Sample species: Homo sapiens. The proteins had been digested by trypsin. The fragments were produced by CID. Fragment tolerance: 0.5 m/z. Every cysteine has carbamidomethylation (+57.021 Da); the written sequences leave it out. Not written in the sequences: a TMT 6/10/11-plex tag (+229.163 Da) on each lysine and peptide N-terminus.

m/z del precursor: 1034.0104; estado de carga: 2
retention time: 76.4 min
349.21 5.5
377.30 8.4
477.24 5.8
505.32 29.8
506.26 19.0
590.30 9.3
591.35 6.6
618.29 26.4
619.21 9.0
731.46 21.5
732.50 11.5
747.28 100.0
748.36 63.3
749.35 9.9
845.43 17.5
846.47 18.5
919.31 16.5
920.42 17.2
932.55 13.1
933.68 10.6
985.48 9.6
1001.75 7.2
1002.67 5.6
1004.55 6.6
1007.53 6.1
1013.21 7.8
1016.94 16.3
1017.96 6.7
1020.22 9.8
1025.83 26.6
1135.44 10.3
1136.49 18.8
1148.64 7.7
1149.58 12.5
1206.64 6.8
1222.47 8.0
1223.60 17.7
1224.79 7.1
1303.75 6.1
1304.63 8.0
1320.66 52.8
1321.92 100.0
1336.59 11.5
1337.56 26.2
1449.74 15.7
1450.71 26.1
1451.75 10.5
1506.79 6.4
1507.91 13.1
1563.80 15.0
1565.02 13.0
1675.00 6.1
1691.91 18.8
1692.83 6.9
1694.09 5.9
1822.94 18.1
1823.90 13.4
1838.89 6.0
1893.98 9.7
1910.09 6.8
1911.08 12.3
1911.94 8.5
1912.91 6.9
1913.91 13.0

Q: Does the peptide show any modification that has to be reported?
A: None.

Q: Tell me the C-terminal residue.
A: That is arginine (R).

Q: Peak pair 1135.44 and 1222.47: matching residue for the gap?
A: The step is 87.03; serine (S) has residue mass 87.03 and matches it.

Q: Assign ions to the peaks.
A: 747.28 is y5 | 919.31 is y7 | 1135.44 is y9 | 1222.47 is y10 | 1336.59 is y11 | 1449.74 is y12 | 377.30 is b1 | 505.32 is b2 | 618.29 is b3 | 731.46 is b4 | 845.43 is b5 | 932.55 is b6 | 1148.64 is b8 | 1320.66 is b10 | 1506.79 is b11 | 1001.75 is b7-H2O | 1303.75 is b10-NH3 | 1675.00 is b12-H2O | 349.21 is a1 | 477.24 is a2 | 590.30 is a3 | 1025.83 is parent-NH3++ | 619.21 is b3 iso1 | 732.50 is b4 iso1 | 748.36 is y5 iso1

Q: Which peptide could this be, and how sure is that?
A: FQILNSSEGDWWEAR
Posterior probability: 0.99